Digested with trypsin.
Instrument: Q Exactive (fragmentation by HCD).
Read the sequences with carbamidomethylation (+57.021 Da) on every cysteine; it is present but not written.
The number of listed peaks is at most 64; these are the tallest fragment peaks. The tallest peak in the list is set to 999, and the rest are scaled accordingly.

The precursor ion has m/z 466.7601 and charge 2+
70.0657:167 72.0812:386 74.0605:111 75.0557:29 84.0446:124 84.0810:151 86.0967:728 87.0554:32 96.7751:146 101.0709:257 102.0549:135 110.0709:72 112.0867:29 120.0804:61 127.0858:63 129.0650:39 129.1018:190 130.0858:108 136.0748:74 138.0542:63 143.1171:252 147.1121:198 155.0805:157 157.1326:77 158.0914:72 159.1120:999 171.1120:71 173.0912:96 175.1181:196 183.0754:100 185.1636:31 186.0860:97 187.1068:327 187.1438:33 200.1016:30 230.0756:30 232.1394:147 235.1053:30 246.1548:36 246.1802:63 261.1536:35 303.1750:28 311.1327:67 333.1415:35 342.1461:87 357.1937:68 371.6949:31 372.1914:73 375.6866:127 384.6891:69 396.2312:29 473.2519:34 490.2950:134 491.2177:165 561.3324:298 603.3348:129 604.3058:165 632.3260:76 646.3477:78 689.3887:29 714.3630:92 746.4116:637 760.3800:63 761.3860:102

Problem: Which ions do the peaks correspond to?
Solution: y1 at 175.1181; y4 at 490.2950; y5 at 561.3324; y6 at 689.3887; y7 at 746.4116; b2 at 187.1068; y1-NH3 at 158.0914; a2 at 159.1120; internal AT-H2O at 155.0805; internal AT at 173.0912; internal GQ at 186.0860; internal QA at 200.1016; V immonium at 72.0812; T immonium at 74.0605; Q-NH3 immonium at 84.0446; L/I immonium at 86.0967; Q immonium at 101.0709; R-NH3 immonium at 112.0867

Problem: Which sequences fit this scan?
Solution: SVGQATLTR
Match confidence: very strong
Runners-up: nothing close

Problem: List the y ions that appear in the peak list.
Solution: y1, y4, y5, y6 and y7.

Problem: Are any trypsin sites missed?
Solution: Missed cleavages: none.

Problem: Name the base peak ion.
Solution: That peak, m/z 159.1120, is a2: the first 2 residues (SV), charge 1+, minus CO.